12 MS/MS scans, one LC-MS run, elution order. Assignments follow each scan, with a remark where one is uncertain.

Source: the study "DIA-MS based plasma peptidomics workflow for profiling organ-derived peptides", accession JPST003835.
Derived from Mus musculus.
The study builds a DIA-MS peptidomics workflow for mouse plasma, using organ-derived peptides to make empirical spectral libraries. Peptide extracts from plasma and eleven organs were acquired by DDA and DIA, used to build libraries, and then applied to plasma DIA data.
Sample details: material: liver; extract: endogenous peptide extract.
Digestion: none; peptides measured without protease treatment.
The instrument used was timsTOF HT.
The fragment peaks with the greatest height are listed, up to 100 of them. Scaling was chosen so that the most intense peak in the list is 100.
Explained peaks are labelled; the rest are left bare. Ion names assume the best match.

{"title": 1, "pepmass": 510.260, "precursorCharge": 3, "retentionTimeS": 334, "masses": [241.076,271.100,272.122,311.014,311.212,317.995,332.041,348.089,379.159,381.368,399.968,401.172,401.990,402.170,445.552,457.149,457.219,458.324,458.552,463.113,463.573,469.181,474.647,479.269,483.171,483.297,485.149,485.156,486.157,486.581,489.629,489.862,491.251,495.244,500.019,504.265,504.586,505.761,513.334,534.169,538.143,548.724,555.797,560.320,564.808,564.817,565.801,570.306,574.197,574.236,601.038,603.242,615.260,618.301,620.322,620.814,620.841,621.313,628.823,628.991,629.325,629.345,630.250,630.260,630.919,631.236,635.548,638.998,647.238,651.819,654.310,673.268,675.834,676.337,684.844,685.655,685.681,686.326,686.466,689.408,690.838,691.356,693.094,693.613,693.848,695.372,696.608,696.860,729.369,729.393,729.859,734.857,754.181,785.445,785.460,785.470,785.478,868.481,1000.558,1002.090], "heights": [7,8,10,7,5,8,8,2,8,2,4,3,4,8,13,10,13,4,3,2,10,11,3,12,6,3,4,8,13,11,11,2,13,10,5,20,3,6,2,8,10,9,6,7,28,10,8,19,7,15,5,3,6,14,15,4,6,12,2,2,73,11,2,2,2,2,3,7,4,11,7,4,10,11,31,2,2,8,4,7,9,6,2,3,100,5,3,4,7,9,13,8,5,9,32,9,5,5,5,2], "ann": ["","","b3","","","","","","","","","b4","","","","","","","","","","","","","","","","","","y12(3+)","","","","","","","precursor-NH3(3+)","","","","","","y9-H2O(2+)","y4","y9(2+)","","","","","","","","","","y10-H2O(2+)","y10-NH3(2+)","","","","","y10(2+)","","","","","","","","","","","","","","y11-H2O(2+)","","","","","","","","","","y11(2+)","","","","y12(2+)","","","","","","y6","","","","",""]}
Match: AAEEEDVPKQKER
Conf.: 0.99
PTMs: none
Formula: C63H105N19O25
Precursor neutral mass: 1527.758 Da

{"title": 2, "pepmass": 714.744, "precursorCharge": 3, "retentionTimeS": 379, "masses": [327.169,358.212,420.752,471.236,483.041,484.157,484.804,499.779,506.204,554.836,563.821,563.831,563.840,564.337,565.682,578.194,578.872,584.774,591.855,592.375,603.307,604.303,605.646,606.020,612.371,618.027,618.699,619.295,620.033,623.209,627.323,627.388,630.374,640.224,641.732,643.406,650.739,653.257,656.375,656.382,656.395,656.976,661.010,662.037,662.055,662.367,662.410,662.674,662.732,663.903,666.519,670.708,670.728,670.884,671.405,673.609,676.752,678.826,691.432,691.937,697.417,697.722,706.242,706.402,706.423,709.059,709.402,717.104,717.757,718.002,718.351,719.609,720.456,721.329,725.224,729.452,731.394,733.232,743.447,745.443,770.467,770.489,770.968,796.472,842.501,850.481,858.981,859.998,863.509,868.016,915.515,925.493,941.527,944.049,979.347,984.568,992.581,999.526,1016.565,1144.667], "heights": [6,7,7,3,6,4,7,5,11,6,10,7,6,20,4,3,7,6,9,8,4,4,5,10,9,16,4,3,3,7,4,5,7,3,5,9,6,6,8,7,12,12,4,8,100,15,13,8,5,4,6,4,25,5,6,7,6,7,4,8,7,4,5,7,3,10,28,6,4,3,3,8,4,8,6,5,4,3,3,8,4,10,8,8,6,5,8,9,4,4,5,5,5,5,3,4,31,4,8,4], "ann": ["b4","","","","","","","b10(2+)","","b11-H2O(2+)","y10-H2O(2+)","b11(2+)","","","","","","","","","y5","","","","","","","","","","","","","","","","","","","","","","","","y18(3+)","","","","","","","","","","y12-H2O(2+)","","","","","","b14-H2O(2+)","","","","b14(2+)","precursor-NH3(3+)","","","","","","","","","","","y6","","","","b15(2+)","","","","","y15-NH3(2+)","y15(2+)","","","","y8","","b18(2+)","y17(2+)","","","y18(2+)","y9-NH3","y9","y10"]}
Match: SAPAVQTKSKKTLAKPNMKN
Conf.: 0.99
PTMs: none
Formula: C92H164N28O28S
Precursor neutral mass: 2141.210 Da

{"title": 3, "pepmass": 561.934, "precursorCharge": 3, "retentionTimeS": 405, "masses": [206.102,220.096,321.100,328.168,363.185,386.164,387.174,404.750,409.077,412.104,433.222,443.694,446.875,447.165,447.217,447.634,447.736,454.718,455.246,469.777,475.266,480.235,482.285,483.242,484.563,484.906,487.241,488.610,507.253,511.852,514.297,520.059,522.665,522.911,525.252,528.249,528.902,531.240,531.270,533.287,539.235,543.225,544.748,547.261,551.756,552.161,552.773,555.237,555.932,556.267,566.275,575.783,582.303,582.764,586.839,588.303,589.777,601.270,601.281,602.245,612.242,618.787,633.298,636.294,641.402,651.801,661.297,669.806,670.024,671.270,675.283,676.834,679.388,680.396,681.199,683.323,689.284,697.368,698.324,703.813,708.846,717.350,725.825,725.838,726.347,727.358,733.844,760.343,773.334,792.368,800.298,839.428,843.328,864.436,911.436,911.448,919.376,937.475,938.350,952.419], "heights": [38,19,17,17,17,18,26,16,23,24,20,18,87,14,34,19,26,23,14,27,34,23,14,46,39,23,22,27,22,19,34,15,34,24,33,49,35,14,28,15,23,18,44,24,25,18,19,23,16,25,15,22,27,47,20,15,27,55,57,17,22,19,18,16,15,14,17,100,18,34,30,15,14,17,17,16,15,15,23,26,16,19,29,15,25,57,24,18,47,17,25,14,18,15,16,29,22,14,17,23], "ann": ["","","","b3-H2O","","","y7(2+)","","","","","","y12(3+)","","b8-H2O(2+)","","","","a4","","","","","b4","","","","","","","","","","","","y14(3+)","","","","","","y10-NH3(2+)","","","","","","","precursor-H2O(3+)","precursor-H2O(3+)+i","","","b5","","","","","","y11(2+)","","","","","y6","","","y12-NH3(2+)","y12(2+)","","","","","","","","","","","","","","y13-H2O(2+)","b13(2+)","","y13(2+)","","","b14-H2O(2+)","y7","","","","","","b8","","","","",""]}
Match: TMLHVNSQHESEGSK
Conf.: 0.99
PTMs: none
Formula: C68H110N22O26S
Precursor neutral mass: 1682.780 Da

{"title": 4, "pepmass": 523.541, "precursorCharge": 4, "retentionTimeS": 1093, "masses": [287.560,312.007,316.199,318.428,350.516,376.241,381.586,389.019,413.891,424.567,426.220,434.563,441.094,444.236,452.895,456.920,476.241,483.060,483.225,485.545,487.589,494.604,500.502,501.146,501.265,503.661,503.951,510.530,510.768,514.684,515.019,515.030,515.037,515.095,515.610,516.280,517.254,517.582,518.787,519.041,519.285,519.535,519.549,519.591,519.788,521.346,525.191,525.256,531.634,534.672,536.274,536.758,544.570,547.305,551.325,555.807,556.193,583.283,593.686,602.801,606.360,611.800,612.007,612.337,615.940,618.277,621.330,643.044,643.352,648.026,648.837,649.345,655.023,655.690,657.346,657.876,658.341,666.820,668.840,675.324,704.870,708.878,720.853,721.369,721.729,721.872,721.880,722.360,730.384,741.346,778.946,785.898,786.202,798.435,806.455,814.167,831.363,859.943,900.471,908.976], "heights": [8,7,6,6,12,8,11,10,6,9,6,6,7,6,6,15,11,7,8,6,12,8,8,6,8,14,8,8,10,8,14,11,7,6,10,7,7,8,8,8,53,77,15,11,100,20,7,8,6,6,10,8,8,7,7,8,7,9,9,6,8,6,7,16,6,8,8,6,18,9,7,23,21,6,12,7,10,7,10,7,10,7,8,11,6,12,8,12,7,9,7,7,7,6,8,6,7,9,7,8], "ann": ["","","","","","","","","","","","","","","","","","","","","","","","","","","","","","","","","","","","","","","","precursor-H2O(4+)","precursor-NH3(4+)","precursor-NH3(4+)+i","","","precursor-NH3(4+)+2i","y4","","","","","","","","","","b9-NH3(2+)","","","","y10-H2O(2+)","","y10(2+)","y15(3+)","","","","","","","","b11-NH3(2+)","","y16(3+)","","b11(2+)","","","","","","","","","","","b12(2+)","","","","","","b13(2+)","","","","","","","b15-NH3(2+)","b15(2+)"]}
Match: KEIEKKLEEEGEQFVKK
Conf.: 0.90
PTMs: none
Formula: C93H155N23O31
Precursor neutral mass: 2090.135 Da

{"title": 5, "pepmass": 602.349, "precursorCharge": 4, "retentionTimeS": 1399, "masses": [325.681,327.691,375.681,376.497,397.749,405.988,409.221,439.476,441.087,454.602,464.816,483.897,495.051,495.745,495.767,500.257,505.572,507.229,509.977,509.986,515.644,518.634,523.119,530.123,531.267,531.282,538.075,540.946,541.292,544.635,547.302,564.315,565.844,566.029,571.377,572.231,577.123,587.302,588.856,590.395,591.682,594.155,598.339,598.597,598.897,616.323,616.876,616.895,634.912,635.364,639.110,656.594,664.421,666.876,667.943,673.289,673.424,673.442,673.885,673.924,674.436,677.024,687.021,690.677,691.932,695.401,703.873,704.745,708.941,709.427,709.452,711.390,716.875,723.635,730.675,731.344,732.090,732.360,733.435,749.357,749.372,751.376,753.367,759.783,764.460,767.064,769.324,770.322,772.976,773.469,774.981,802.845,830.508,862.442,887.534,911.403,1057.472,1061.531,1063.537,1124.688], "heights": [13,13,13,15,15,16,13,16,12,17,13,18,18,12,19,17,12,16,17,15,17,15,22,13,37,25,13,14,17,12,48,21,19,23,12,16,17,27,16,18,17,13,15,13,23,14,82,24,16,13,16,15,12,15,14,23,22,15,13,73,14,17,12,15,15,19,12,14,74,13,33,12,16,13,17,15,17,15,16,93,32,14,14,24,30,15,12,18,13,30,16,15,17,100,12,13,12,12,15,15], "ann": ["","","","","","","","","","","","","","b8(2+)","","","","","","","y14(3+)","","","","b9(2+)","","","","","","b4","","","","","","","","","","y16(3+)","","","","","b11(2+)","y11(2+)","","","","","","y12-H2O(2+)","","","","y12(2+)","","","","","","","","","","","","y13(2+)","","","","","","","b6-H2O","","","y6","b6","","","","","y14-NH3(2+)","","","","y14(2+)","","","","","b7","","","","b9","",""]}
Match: RNLYSDLQALGSKVKAQKKKM
Conf.: 0.90
PTMs: none
Formula: C105H184N32O30S
Precursor neutral mass: 2405.367 Da

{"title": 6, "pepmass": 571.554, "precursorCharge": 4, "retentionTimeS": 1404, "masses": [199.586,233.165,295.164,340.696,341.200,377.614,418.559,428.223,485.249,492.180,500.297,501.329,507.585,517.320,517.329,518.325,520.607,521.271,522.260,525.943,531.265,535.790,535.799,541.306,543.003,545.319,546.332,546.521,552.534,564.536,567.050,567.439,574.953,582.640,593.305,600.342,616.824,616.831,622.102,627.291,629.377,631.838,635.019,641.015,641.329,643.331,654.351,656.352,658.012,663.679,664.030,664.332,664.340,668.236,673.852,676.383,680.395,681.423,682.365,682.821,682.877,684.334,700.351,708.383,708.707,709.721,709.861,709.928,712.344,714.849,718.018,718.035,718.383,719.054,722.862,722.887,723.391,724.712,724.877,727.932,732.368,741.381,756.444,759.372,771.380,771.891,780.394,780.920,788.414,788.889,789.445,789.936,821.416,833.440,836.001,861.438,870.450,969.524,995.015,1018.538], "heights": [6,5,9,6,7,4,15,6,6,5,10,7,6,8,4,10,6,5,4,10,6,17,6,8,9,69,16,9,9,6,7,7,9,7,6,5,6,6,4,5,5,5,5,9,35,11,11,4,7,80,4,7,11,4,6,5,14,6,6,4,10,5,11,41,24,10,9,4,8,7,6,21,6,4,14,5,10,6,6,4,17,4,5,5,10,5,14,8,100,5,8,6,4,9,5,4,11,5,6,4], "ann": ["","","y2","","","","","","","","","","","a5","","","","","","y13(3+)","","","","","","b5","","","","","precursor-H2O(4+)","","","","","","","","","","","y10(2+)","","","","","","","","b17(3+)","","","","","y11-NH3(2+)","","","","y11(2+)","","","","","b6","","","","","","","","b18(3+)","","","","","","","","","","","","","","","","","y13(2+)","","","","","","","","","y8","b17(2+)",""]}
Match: GRLFAYPDTHRHRLGPNYL
Conf.: 0.90
PTMs: none
Formula: C104H155N33O26
Precursor neutral mass: 2282.187 Da

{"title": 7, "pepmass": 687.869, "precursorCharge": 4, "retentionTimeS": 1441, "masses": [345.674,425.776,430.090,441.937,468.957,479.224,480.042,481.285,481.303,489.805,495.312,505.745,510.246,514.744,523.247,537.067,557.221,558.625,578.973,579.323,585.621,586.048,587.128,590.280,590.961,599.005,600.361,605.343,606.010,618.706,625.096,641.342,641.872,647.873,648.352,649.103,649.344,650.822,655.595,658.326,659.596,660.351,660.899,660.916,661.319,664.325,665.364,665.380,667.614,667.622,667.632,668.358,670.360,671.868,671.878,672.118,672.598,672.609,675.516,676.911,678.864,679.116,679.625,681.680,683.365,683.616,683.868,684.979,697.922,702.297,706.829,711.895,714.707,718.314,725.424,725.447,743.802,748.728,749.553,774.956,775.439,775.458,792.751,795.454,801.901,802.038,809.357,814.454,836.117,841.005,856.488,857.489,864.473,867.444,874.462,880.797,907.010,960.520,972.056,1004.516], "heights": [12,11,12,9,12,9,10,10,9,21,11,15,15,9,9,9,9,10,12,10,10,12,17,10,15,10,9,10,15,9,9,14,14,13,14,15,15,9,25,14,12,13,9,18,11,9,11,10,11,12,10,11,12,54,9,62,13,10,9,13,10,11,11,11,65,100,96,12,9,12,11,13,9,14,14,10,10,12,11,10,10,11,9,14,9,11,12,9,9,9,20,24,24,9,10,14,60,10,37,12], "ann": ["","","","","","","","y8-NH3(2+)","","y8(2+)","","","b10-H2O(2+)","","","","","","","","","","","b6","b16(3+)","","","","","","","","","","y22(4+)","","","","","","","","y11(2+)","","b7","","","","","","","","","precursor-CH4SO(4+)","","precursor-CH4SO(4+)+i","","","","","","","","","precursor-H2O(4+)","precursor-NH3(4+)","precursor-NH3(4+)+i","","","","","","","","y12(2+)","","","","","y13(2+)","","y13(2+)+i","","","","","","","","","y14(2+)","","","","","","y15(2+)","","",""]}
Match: GTSKESAM[Oxidation]KTYVEKVDELKKKYGI
Conf.: 0.90
PTMs: oxidation on M8
Formula: C121H202N30O40S
Precursor neutral mass: 2747.447 Da

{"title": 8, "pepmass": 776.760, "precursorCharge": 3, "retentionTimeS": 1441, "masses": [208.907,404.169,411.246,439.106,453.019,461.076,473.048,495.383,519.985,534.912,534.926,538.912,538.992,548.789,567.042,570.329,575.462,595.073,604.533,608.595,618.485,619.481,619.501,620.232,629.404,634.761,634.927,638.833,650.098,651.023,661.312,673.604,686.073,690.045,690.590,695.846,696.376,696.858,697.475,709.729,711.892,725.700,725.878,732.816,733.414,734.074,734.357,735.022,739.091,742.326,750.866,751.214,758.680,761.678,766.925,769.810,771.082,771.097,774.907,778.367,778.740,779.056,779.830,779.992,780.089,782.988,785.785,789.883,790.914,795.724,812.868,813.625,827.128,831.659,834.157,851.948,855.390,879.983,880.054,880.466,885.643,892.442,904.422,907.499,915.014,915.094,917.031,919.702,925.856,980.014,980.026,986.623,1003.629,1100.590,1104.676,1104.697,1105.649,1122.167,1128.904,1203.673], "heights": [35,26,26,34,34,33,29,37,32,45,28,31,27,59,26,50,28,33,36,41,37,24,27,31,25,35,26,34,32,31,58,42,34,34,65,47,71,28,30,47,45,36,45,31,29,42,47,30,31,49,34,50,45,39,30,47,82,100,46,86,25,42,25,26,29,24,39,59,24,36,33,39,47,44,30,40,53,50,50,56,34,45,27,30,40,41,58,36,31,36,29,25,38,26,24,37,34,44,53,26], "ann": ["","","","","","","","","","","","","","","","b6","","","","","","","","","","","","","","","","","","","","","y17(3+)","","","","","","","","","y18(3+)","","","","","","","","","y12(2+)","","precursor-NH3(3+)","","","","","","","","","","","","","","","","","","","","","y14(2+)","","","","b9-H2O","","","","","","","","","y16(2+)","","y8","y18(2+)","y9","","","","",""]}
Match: AGLKEAPENWQTPKIYLKNK
Conf.: 0.90
PTMs: none
Formula: C107H170N28O30
Precursor neutral mass: 2327.258 Da

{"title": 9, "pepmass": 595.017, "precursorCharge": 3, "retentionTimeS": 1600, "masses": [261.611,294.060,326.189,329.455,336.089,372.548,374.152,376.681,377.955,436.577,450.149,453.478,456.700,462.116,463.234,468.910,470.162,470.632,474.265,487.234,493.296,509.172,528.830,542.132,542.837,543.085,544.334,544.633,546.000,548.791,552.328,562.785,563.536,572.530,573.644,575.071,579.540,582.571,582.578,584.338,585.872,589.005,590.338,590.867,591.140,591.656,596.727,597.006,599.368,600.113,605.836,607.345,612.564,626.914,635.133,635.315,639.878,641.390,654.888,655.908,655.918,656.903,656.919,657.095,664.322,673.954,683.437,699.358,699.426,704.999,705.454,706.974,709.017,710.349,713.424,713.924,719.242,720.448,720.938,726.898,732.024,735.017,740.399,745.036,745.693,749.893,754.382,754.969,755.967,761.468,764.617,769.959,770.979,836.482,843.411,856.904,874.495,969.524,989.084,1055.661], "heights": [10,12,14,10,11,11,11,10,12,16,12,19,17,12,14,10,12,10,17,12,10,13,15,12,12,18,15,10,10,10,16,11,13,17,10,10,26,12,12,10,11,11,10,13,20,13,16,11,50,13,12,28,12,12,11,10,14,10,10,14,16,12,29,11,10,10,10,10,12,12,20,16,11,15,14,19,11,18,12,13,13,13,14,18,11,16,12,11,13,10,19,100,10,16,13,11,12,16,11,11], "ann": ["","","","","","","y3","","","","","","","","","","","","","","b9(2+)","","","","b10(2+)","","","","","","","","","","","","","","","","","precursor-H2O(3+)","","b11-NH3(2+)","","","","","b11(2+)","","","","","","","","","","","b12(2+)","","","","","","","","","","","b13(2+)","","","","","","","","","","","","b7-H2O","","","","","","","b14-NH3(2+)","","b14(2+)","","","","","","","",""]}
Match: TGRKDTVVKVLIVEPE
Conf.: 0.90
PTMs: none
Formula: C79H139N21O25
Precursor neutral mass: 1782.029 Da

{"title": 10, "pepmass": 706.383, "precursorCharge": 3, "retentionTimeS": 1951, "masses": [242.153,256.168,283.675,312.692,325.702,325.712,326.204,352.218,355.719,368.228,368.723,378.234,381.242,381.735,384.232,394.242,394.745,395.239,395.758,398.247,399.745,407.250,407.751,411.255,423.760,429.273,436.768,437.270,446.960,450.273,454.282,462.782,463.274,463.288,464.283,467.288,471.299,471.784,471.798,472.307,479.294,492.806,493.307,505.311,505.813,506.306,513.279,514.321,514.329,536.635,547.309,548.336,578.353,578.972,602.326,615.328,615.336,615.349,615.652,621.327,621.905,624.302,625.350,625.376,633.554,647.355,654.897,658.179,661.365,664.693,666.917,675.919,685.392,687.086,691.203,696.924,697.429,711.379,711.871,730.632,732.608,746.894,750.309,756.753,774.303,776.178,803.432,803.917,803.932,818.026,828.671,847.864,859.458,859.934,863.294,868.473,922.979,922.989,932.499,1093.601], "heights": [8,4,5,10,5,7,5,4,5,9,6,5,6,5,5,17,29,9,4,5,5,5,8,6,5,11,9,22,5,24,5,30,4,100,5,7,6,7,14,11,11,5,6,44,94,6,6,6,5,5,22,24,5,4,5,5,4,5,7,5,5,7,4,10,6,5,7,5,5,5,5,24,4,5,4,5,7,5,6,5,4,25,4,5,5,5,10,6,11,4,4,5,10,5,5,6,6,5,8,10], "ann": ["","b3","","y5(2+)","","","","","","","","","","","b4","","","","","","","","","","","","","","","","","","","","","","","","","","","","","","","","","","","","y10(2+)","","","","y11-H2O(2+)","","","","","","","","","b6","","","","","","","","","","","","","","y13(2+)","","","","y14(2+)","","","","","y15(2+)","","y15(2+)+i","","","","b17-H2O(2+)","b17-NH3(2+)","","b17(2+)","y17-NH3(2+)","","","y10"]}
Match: AAIQQLAEAQPEATAKNLLH
Conf.: 0.90
PTMs: none
Formula: C92H153N27O30
Precursor neutral mass: 2116.127 Da

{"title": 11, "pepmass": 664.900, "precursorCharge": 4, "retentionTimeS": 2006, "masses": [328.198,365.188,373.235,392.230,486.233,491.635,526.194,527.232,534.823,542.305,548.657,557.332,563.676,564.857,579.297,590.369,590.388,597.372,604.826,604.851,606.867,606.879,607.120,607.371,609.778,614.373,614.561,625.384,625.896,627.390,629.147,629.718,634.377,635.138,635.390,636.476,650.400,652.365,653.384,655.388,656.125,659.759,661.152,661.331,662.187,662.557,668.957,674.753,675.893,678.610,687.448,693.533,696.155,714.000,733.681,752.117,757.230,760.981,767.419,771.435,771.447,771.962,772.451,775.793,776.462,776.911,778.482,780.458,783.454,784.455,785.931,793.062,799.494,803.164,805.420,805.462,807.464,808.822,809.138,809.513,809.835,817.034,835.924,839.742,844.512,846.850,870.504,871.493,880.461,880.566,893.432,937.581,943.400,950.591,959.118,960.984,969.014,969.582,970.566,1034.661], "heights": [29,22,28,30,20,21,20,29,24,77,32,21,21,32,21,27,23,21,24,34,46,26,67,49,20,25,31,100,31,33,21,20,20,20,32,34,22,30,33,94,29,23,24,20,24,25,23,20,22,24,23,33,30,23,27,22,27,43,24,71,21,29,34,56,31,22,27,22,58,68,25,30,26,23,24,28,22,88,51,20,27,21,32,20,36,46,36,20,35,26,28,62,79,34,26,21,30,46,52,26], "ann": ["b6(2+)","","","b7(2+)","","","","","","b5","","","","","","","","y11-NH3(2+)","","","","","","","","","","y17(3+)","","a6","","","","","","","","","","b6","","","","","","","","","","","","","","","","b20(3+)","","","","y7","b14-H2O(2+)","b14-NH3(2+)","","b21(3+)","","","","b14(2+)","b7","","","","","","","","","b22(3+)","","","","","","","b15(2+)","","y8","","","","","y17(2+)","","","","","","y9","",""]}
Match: SRQGLLQPEKPIVLKVVPRDAVIT
Conf.: 0.45
Lower-ranked matches: SRQGILQPEKPIVLKVVPRDAVIT (prob. 0.45)
Precursor neutral mass: 2655.571 Da

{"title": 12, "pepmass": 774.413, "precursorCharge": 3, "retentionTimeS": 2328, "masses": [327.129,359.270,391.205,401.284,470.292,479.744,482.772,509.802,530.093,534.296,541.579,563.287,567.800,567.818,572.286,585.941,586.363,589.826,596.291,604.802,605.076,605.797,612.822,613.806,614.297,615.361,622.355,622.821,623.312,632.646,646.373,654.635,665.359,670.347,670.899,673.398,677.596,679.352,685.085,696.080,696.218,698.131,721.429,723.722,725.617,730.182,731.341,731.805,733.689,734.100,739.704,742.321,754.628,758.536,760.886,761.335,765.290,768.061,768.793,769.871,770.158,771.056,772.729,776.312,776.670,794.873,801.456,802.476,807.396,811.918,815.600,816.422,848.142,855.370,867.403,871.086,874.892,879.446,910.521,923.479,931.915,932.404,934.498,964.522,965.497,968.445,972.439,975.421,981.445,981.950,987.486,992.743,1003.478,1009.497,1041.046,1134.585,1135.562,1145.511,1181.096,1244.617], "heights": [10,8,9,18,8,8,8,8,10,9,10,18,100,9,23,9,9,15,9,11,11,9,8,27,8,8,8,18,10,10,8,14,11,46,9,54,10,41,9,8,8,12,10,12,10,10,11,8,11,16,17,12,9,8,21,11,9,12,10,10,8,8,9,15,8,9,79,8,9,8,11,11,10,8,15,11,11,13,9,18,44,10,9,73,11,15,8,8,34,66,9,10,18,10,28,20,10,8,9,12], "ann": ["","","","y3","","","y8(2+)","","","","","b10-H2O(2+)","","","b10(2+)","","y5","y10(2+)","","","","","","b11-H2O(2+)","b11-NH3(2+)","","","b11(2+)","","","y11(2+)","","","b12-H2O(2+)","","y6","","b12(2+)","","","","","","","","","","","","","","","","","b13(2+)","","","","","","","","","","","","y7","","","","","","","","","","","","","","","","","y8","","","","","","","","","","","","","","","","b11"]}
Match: QLPKFEDGDLTLYQSNAILR
Conf.: 0.90
PTMs: none
Formula: C104H165N27O33
Precursor neutral mass: 2320.217 Da